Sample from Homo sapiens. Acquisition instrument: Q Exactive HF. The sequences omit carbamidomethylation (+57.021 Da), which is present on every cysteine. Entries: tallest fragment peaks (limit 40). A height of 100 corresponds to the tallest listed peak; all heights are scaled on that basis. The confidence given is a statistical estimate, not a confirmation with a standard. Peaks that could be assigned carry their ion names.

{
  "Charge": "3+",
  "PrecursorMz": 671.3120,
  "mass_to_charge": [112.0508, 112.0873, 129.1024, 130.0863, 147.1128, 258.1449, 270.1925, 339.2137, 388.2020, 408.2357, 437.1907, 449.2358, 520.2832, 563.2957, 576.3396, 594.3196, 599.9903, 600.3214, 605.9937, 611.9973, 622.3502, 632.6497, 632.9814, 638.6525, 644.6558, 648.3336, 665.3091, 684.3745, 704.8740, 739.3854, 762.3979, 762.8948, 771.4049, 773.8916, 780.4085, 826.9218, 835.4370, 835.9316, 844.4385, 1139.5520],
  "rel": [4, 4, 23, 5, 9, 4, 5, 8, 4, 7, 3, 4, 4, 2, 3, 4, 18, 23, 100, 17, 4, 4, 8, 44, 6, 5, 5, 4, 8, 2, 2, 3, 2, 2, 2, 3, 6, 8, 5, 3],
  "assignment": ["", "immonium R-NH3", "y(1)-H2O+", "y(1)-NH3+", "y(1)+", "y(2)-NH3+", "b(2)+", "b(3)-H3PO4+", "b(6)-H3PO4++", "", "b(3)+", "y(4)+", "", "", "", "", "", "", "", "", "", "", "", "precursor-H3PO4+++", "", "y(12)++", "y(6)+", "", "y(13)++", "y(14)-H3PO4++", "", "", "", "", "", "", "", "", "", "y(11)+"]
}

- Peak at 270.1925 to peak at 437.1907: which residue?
  Measured gap 166.9982 versus residue mass 166.9984: a match to serine (S) with phosphorylation.

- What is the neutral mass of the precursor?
  From (m/z − 1.00728) × 3 we get 2010.914 Da.

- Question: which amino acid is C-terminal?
  Lysine, K.

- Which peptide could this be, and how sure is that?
  RLS[Phospho]S[Phospho]LRASTSKSESSQK
Match probability: 0.98

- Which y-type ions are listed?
  y1, y4, y6, y11, y12 and y13.

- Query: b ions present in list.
  b2 and b3.